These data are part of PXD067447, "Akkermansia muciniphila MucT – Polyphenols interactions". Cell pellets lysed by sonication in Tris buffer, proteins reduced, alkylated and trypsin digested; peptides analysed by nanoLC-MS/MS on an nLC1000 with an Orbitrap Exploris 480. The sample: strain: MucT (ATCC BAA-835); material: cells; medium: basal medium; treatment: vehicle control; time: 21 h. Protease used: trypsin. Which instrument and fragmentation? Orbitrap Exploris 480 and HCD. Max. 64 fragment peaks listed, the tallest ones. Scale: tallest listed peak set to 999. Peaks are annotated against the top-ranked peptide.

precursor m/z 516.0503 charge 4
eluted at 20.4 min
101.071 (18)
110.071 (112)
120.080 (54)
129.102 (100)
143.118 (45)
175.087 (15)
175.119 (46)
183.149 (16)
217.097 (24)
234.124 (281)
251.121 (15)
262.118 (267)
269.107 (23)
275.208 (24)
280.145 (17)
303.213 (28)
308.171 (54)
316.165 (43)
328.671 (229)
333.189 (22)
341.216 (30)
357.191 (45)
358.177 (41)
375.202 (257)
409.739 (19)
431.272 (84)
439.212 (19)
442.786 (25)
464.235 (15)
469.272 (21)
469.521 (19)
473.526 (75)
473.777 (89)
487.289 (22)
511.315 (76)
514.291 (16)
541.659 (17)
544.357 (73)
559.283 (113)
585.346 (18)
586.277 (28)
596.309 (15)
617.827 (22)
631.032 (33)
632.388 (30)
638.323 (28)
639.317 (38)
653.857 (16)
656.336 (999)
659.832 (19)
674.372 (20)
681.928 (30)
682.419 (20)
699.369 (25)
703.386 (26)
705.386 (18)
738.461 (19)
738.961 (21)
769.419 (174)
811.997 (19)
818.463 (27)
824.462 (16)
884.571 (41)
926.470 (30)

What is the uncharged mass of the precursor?
In daltons, 2060.172, from (m/z − 1.00728) × 4.

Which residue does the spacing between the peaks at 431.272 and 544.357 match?
Observed difference: 113.085. Matching residue: leucine or isoleucine (L/I). Residue mass: 113.084.

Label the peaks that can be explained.
Imm-Q (101.071), Imm-H (110.071), Imm-F (120.080), a2 (143.118), y1 (175.119), y2 (303.213), b3 (308.171), y9^3+ (341.216), y3 (431.272), b4 (439.212), y8^2+ (442.786), y16^4+ (473.526), y16^4+ isotope (473.777), y9^2+ (511.315), y14^3+ (541.659), y4 (544.357), y15^3+ (585.346), b5 (586.277), b11^2+ (617.827), y16^3+ (631.032), y11^2+ (632.388), y12^2+ (681.928), b6 (699.369), y13^2+ (738.461), y13^2+ isotope (738.961), y14^2+ (811.997), y8 (884.571)

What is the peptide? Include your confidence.
1) AVHMFLVNKHGAVLLQKR (prob. 0.90)
Looks chimeric with: NFLPPESAR, 2+, precursor 515.77. Ions: b2 (262.118), y3 (333.189), b3 (375.202), y5 (559.283), y6 (656.336), y7 (769.419)